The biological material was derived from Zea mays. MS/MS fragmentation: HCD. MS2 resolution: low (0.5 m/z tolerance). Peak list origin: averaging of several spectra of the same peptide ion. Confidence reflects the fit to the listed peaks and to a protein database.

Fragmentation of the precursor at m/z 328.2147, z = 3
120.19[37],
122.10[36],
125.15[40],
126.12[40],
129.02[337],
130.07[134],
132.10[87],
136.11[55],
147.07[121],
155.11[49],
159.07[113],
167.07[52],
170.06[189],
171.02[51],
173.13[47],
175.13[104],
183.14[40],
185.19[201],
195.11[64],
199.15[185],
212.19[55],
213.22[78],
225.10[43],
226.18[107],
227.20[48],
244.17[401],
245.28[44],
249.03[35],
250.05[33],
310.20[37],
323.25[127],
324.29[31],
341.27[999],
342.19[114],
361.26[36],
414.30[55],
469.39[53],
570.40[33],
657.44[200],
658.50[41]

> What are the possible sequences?
VLLSTKPPK
Est. probability: 0.99
Other possibilities: -

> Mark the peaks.
y1-H2O: 129.02
y1: 147.07
a2: 185.19
b2: 213.22
y2-H2O: 226.18
y2: 244.17
y3-H2O: 323.25
y3: 341.27
y4: 469.39
y5: 570.40
y6: 657.44
y6 isotope: 658.50